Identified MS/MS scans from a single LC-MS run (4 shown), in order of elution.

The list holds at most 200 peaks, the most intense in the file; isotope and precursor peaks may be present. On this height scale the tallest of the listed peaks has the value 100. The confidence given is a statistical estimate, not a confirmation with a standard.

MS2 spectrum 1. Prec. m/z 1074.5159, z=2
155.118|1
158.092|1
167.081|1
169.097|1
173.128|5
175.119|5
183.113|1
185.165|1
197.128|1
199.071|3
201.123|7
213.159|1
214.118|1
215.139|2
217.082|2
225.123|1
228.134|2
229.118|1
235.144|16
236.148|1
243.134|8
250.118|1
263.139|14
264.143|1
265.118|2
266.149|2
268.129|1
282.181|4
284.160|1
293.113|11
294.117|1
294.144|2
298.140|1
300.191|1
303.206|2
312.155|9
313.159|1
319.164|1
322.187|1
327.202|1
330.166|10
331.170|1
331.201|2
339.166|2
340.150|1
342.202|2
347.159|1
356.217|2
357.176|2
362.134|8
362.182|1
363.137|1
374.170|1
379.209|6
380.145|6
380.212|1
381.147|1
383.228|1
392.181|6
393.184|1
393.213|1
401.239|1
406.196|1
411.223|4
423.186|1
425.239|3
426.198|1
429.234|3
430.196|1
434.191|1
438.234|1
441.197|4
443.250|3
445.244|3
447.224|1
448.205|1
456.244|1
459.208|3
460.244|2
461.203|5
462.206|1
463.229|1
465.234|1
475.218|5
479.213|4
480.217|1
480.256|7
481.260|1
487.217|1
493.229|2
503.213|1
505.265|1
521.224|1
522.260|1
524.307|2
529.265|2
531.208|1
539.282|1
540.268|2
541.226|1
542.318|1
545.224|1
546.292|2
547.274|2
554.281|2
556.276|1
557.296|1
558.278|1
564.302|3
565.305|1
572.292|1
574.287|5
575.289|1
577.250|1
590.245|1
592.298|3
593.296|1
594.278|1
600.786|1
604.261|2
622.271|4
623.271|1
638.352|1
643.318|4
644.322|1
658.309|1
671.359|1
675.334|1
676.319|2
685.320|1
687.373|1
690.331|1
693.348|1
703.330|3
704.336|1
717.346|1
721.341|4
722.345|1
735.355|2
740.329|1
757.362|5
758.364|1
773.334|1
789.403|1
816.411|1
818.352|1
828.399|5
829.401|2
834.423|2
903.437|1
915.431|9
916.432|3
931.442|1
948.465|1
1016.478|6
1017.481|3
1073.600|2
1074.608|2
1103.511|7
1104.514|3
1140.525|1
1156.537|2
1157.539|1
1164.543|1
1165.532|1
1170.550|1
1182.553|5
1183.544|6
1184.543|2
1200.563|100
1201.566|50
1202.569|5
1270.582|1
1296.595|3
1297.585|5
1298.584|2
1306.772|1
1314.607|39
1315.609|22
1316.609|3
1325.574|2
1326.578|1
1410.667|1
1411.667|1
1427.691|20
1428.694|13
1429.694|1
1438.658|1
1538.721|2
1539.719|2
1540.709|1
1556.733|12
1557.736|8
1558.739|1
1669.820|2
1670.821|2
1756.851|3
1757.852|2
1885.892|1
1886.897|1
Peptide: VYESLELNPSTSANYTGFR [confident]
Bonds covered: 17 of 18
Protein match: Exported protein (VSAL_II0821, B6ES89)
Precursor neutral mass: 2147.017 Da
Assignments: 175.119 [y1 +R], 322.187 [y2 +F], 379.209 [y3 +G], 480.256 [y4 +T], 643.318 [y5 +Y], 757.362 [y6 +N], 828.399 [y7 +A], 915.431 [y8 +S], 1016.478 [y9 +T], 1103.511 [y10 +S], 1200.563 [y11 +P], 600.786 [y11++], 1314.607 [y12 +N], 1427.691 [y13 +L], 1556.733 [y14 +E], 1669.820 [y15 +L], 1756.851 [y16 +S], 1885.892 [y17 +E], 263.139 [b2 +VY], 392.181 [b3 +E], 479.213 [b4 +S], 592.298 [b5 +L], 721.341 [b6 +E], 834.423 [b7 +L], 948.465 [b8 +N], 158.092 [y1-NH3], 362.182 [y3-NH3], 463.229 [y4-NH3], 740.329 [y6-NH3], 1182.553 [y11-H2O], 1183.544 [y11-NH3], 1296.595 [y12-H2O], 1297.585 [y12-NH3], 1410.667 [y13-NH3], 1538.721 [y14-H2O], 1539.719 [y14-NH3], 374.170 [b3-H2O], 461.203 [b4-H2O], 574.287 [b5-H2O], 703.330 [b6-H2O], 816.411 [b7-H2O], 931.442 [b8-NH3], 235.144 [a2], 564.302 [a5], 693.348 [a6], 173.128 [int SL-CO], 183.113 [int SL-H2O], 199.071 [int ES-H2O], 201.123 [int SL], 215.139 [int LE-CO], 217.082 [int ES], 225.123 [int LE-H2O], 228.134 [int LN], 243.134 [int LE], 265.118 [int YT], 293.113 [int YE], 312.155 [int ESL-H2O], 330.166 [int ESL], 339.166 [int ELN-H2O], 356.217 [int LEL], 357.176 [int ELN], 362.134 [int YES-H2O], 380.145 [int YES], 443.250 [int SLEL], 459.208 [int ESLE], 493.229 [int YESL], 236.148 [a2 isotope], 264.143 [b2 isotope], 294.117 [int YE isotope], 313.159 [int ESL-H2O isotope], 331.170 [int ESL isotope], 363.137 [int YES-H2O isotope], 380.212 [y3 isotope], 381.147 [int YES isotope], 393.184 [b3 isotope], 462.206 [b4-H2O isotope], 480.217 [b4 isotope], 481.260 [y4 isotope], 565.305 [a5 isotope], 575.289 [b5-H2O isotope], 593.296 [b5 isotope], 644.322 [y5 isotope], 704.336 [b6-H2O isotope], 722.345 [b6 isotope], 758.364 [y6 isotope], 829.401 [y7 isotope], 916.432 [y8 isotope], 1017.481 [y9 isotope], 1104.514 [y10 isotope], 1184.543 [y11-NH3 isotope], 1201.566 [y11 isotope], 1202.569 [y11 2nd isotope], 1298.584 [y12-NH3 isotope], 1315.609 [y12 isotope], 1316.609 [y12 2nd isotope], 1411.667 [y13-NH3 isotope], 1428.694 [y13 isotope], 1429.694 [y13 2nd isotope], 1557.736 [y14 isotope], 1558.739 [y14 2nd isotope], 1670.821 [y15 isotope], 1757.852 [y16 isotope], 1886.897 [y17 isotope]

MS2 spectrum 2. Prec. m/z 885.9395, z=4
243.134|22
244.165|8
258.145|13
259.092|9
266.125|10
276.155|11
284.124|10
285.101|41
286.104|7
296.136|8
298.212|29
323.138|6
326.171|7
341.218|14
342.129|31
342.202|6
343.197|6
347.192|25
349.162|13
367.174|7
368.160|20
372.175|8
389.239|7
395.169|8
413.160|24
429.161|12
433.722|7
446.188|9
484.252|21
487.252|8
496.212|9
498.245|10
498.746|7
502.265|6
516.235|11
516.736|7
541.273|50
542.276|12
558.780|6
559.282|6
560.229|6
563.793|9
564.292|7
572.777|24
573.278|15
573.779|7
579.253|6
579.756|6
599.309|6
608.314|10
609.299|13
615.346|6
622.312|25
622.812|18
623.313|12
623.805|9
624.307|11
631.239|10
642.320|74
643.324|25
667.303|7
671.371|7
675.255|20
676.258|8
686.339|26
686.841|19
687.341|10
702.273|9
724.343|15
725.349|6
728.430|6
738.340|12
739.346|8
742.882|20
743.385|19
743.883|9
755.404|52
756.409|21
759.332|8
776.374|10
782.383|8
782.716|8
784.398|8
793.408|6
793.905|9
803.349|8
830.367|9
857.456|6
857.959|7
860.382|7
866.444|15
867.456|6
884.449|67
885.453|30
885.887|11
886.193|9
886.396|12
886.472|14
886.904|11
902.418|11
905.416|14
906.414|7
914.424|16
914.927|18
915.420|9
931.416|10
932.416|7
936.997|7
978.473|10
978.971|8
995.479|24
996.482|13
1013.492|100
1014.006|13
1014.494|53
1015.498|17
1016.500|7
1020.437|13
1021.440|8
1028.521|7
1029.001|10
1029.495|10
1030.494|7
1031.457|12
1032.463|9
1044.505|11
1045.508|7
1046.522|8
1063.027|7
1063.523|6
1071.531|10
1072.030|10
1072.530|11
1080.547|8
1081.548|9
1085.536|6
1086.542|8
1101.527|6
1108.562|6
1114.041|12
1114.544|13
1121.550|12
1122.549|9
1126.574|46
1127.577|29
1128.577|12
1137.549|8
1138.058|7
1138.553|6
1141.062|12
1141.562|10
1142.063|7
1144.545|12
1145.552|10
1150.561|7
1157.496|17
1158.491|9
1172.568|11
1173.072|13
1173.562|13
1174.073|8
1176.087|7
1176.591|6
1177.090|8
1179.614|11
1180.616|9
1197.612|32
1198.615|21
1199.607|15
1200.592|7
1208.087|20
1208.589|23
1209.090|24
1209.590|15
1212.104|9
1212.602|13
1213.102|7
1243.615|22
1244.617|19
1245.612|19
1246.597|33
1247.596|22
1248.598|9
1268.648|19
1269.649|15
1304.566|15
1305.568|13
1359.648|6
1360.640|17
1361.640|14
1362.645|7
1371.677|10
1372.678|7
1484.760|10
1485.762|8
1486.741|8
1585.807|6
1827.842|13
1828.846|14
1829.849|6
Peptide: M[Oxidation]HQFDKVELVQITKPEDSMAALEELTGHAEK [confident]
Bonds covered: 24 of 30
Protein match: Serine--tRNA ligase (serS, B6ENN5)
Precursor neutral mass: 3539.729 Da
Assignments: 276.155 [y2 +EK], 347.192 [y3 +A], 484.252 [y4 +H], 541.273 [y5 +G], 642.320 [y6 +T], 755.404 [y7 +L], 1013.492 [y9 +EE], 1126.574 [y10 +L], 563.793 [y10++], 1197.612 [y11 +A], 599.309 [y11++], 1268.648 [y12 +A], 1827.842 [y17], 914.424 [y17++], 978.473 [y18++ +K], 1029.001 [y19++ +T], 1085.536 [y20++ +I], 285.101 [b2 +M[Oxidation]H], 413.160 [b3 +Q], 560.229 [b4 +F], 675.255 [b5 +D], 803.349 [b6 +K], 902.418 [b7 +V], 1031.457 [b8 +E], 516.235 [b8++], 1144.545 [b9 +L], 572.777 [b9++], 1243.615 [b10 +V], 622.312 [b10++], 1371.677 [b11 +Q], 686.339 [b11++], 1484.760 [b12 +I], 742.882 [b12++], 1585.807 [b13 +T], 793.408 [b13++], 857.456 [b14++ +K], 1071.531 [b18++], 1172.568 [b20++ +MA], 1208.087 [b21++ +A], 258.145 [y2-H2O], 624.307 [y6-H2O], 866.444 [y8-H2O], 433.722 [y8-H2O++], 995.479 [y9-H2O], 498.245 [y9-H2O++], 1108.562 [y10-H2O], 905.416 [y17-H2O++], 1141.062 [y21-NH3++], 349.162 [b3-CH4SO], 1080.547 [b9-CH4SO], 1179.614 [b10-CH4SO], 784.398 [b13-H2O++], 243.134 [int EL], 259.092 [int EE], 266.125 [int HQ], 296.136 [int TGH], 341.218 [int LVQ], 342.129 [int PED], 342.202 [int VEL], 343.197 [int DKV], 367.174 [int TGHA], 372.175 [int LEE], 395.169 [int GHAE], 429.161 [int PEDS], 631.239 [int PEDSMA], 286.104 [b2 isotope], 498.746 [y9-H2O++ isotope], 516.736 [b8++ isotope], 542.276 [y5 isotope], 564.292 [y10++ isotope], 573.278 [b9++ isotope], 573.779 [b9++ 2nd isotope], 622.812 [b10++ isotope], 623.313 [b10++ 2nd isotope], 643.324 [y6 isotope], 676.258 [b5 isotope], 686.841 [b11++ isotope], 687.341 [b11++ 2nd isotope], 743.385 [b12++ isotope], 743.883 [b12++ 2nd isotope], 756.409 [y7 isotope], 793.905 [b13++ isotope], 857.959 [b14++ isotope], 914.927 [y17++ isotope], 978.971 [y18++ isotope], 996.482 [y9-H2O isotope], 1014.494 [y9 isotope], 1015.498 [y9 2nd isotope], 1016.500 [y9 3rd isotope], 1029.495 [y19++ isotope], 1032.463 [b8 isotope], 1072.030 [b18++ isotope], 1072.530 [b18++ 2nd isotope], 1081.548 [b9-CH4SO isotope], 1127.577 [y10 isotope], 1128.577 [y10 2nd isotope], 1141.562 [y21-NH3++ isotope], 1142.063 [y21-NH3++ 2nd isotope], 1145.552 [b9 isotope], 1173.072 [b20++ isotope], 1180.616 [b10-CH4SO isotope], 1198.615 [y11 isotope], 1208.589 [b21++ isotope], 1209.090 [b21++ 2nd isotope], 1209.590 [b21++ 3rd isotope], 1244.617 [b10 isotope], 1245.612 [b10 2nd isotope], 1269.649 [y12 isotope], 1372.678 [b11 isotope], 1485.762 [b12 isotope], 1828.846 [y17 isotope], 1829.849 [y17 2nd isotope]

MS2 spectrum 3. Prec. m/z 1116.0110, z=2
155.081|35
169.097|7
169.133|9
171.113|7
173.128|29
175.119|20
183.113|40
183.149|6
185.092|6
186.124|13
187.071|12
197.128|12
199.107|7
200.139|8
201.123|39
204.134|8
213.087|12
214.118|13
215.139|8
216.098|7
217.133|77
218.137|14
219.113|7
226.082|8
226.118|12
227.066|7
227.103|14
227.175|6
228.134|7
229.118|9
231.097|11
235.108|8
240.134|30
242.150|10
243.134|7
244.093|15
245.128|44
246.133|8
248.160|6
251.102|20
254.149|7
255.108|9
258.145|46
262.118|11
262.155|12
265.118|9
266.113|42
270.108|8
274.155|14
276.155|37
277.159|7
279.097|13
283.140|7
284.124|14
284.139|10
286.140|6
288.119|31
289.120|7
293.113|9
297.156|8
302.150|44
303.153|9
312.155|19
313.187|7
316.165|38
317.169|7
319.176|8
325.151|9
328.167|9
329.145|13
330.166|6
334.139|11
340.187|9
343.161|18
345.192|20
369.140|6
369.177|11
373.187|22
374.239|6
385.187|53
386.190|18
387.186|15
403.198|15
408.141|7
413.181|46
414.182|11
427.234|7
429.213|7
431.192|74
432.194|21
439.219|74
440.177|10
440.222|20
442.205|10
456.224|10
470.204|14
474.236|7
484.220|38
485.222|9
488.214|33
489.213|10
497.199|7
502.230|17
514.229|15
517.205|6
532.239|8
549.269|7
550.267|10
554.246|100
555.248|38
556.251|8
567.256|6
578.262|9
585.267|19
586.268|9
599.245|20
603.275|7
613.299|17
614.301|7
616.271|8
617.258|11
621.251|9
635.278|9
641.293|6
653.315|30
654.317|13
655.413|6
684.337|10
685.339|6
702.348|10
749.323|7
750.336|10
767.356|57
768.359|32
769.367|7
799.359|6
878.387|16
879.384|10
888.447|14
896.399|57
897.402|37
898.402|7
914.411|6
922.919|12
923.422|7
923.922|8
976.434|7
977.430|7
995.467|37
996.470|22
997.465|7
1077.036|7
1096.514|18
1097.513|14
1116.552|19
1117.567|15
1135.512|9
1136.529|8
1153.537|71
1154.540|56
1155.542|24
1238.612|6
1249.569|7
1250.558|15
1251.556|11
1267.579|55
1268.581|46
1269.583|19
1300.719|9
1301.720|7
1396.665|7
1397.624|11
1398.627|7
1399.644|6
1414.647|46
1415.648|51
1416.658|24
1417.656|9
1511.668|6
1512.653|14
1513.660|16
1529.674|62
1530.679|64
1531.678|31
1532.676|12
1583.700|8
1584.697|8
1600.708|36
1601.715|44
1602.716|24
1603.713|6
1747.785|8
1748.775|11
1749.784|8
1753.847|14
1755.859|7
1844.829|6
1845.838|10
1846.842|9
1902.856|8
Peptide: VTEGPFADFNGTVENVDYEK [confident]
Bonds covered: 17 of 19
Protein match: Transcription termination/antitermination protein NusG (nusG, B6ENR8)
Precursor neutral mass: 2230.007 Da
Assignments: 276.155 [y2 +EK], 439.219 [y3 +Y], 554.246 [y4 +D], 653.315 [y5 +V], 767.356 [y6 +N], 896.399 [y7 +E], 995.467 [y8 +V], 1096.514 [y9 +T], 1153.537 [y10 +G], 1267.579 [y11 +N], 1414.647 [y12 +F], 1529.674 [y13 +D], 1600.708 [y14 +A], 1747.785 [y15 +F], 1844.829 [y16 +P], 922.919 [y16++], 201.123 [b2 +VT], 330.166 [b3 +E], 387.186 [b4 +G], 702.348 [b7 +PFA], 1135.512 [b11], 258.145 [y2-H2O], 750.336 [y6-NH3], 878.387 [y7-H2O], 1249.569 [y11-H2O], 1250.558 [y11-NH3], 1397.624 [y12-NH3], 1511.668 [y13-H2O], 1512.653 [y13-NH3], 914.411 [y16-NH3++], 183.113 [b2-H2O], 312.155 [b3-H2O], 369.177 [b4-H2O], 613.299 [b6-H2O], 684.337 [b7-H2O], 799.359 [b8-H2O], 173.128 [a2], 155.081 [int GP], 186.124 [int NV-CO], 187.071 [int EG], 213.087 [int TE-H2O], 214.118 [int NV], 216.098 [int EN-CO], 217.133 [int PF-CO], 219.113 [int FA], 226.082 [int EN-H2O], 229.118 [int VE], 231.097 [int TE], 244.093 [int EN], 245.128 [int PF], 251.102 [int DY-CO], 262.118 [int FN], 265.118 [int YE-CO], 266.113 [int EGP-H2O], 270.108 [int TEG-H2O], 279.097 [int DY], 284.124 [int EGP], 288.119 [int TEG], 293.113 [int YE], 302.150 [int GPF], 316.165 [int PFA], 325.151 [int VEN-H2O], 329.145 [int NVD], 334.139 [int FAD], 343.161 [int VEN], 373.187 [int GPFA], 408.141 [int DYE], 431.192 [int EGPF], 578.262 [int PFADF], 218.137 [int PF-CO isotope], 246.133 [int PF isotope], 277.159 [y2 isotope], 289.120 [int TEG isotope], 303.153 [int GPF isotope], 317.169 [int PFA isotope], 432.194 [int EGPF isotope], 440.222 [y3 isotope], 555.248 [y4 isotope], 556.251 [y4 2nd isotope], 614.301 [b6-H2O isotope], 654.317 [y5 isotope], 685.339 [b7-H2O isotope], 768.359 [y6 isotope], 769.367 [y6 2nd isotope], 879.384 [y7-H2O isotope], 897.402 [y7 isotope], 898.402 [y7 2nd isotope], 923.422 [y16++ isotope], 923.922 [y16++ 2nd isotope], 996.470 [y8 isotope], 997.465 [y8 2nd isotope], 1097.513 [y9 isotope], 1154.540 [y10 isotope], 1155.542 [y10 2nd isotope], 1251.556 [y11-NH3 isotope], 1268.581 [y11 isotope], 1269.583 [y11 2nd isotope], 1398.627 [y12-NH3 isotope], 1415.648 [y12 isotope], 1416.658 [y12 2nd isotope], 1417.656 [y12 3rd isotope], 1513.660 [y13-NH3 isotope], 1530.679 [y13 isotope], 1531.678 [y13 2nd isotope], 1532.676 [y13 3rd isotope], 1601.715 [y14 isotope], 1602.716 [y14 2nd isotope], 1603.713 [y14 3rd isotope], 1748.775 [y15 isotope], 1749.784 [y15 2nd isotope], 1845.838 [y16 isotope], 1846.842 [y16 2nd isotope]

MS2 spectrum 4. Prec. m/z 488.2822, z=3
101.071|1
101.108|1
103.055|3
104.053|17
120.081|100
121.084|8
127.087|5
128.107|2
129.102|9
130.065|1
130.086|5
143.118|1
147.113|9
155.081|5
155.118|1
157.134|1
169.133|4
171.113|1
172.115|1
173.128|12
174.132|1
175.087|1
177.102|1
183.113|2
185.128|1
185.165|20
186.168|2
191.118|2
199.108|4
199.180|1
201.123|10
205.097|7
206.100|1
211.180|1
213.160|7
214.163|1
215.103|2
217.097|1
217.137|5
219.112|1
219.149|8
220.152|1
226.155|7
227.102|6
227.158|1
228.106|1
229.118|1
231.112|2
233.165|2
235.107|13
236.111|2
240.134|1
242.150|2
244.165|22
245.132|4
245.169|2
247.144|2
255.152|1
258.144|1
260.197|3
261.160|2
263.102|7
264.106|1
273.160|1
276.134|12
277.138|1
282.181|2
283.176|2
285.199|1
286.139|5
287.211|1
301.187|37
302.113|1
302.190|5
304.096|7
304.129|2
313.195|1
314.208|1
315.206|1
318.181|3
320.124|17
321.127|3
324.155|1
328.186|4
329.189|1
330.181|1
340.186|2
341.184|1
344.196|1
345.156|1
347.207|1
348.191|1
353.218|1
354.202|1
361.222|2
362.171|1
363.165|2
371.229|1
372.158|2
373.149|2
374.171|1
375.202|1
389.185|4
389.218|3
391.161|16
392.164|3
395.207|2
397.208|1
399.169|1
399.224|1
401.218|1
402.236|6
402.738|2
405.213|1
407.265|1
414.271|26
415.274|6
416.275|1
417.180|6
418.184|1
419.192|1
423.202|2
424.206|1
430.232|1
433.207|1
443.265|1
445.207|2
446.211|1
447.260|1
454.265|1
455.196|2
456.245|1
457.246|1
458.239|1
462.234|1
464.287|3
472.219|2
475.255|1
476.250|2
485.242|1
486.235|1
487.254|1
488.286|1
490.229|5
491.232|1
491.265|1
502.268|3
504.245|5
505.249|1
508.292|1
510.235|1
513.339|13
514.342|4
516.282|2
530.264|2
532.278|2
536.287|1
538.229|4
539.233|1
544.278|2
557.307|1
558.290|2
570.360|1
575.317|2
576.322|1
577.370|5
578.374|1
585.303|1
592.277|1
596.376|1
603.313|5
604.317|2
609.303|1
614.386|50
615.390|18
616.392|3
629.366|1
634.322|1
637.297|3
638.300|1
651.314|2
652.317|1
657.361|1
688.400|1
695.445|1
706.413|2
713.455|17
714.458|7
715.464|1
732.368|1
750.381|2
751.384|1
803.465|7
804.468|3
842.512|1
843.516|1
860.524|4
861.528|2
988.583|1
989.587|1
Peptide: IVDFGAFVTVLGPK [confident]
Bonds covered: 12 of 13
Protein match: Polyribonucleotide nucleotidyltransferase (pnp, B6ENE6)
Precursor neutral mass: 1461.825 Da
Assignments: 147.113 [y1 +K], 244.165 [y2 +P], 301.187 [y3 +G], 414.271 [y4 +L], 513.339 [y5 +V], 614.386 [y6 +T], 713.455 [y7 +V], 860.524 [y8 +F], 988.583 [y10 +GA], 213.160 [b2 +IV], 328.186 [b3 +D], 475.255 [b4 +F], 532.278 [b5 +G], 603.313 [b6 +A], 750.381 [b7 +F], 129.102 [y1-H2O], 130.086 [y1-NH3], 226.155 [y2-H2O], 283.176 [y3-H2O], 596.376 [y6-H2O], 695.445 [y7-H2O], 842.512 [y8-H2O], 585.303 [b6-H2O], 732.368 [b7-H2O], 185.165 [a2], 447.260 [a4], 575.317 [a6], 127.087 [int GP-CO], 143.118 [int LG-CO], 155.081 [int GP], 171.113 [int LG], 173.128 [int VT-CO], 177.102 [int FG-CO], 183.113 [int VT-H2O], 191.118 [int AF-CO], 201.123 [int VT], 205.097 [int FG], 215.103 [int VD], 219.112 [int AF], 219.149 [int FV-CO], 235.107 [int DF-CO], 247.144 [int FV], 263.102 [int DF], 276.134 [int FGA], 314.208 [int TVL], 318.181 [int AFV], 320.124 [int DFG], 330.181 [int FVT-H2O], 348.191 [int FVT], 362.171 [int VDF], 371.229 [int TVLG], 375.202 [int GAFV], 391.161 [int DFGA], 419.192 [int VDFG], 423.202 [int FGAF], 101.108 [immonium K], 120.081 [immonium F], 121.084 [immonium F isotope], 174.132 [int VT-CO isotope], 186.168 [a2 isotope], 206.100 [int FG isotope], 214.163 [b2 isotope], 220.152 [int FV-CO isotope], 227.158 [y2-H2O isotope], 236.111 [int DF-CO isotope], 245.169 [y2 isotope], 264.106 [int DF isotope], 277.138 [int FGA isotope], 302.190 [y3 isotope], 321.127 [int DFG isotope], 329.189 [b3 isotope], 392.164 [int DFGA isotope], 415.274 [y4 isotope], 416.275 [y4 2nd isotope], 424.206 [int FGAF isotope], 514.342 [y5 isotope], 576.322 [a6 isotope], 604.317 [b6 isotope], 615.390 [y6 isotope], 616.392 [y6 2nd isotope], 714.458 [y7 isotope], 715.464 [y7 2nd isotope], 751.384 [b7 isotope], 843.516 [y8-H2O isotope], 861.528 [y8 isotope], 989.587 [y10 isotope]
Probable co-eluting peptide: IMGDLMPELGFLK (3+, m/z 488.59): 245.132 [b2], 260.197 [y2], 407.265 [y3], 417.180 [b4], 464.287 [y4], 530.264 [b5], 577.370 [y5], 706.413 [y6], 803.465 [y7]

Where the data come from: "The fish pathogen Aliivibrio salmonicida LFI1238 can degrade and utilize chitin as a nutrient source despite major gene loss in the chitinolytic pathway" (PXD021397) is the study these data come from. The sample was prepared from Aliivibrio salmonicida LFI1238. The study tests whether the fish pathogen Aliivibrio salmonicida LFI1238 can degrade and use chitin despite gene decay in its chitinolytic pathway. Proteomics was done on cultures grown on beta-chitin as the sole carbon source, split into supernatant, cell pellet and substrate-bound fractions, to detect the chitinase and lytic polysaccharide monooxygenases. Cultures in minimal medium with 1% beta-chitin harvested at mid-exponential phase; supernatant, pellet and chitin-bound fractions; BugBuster lysis, TCA precipitation, short SDS-gel cleanup, in-gel trypsin digestion, C18 ZipTip; label-free LC-MS/MS on Q Exactive. Sample details: strain: LFI1238; medium: minimal medium with 1% beta-chitin as sole carbon source; time: mid-exponential phase. Cleavage enzyme: trypsin. Instrument used: Q Exactive. Fragmentation used: HCD.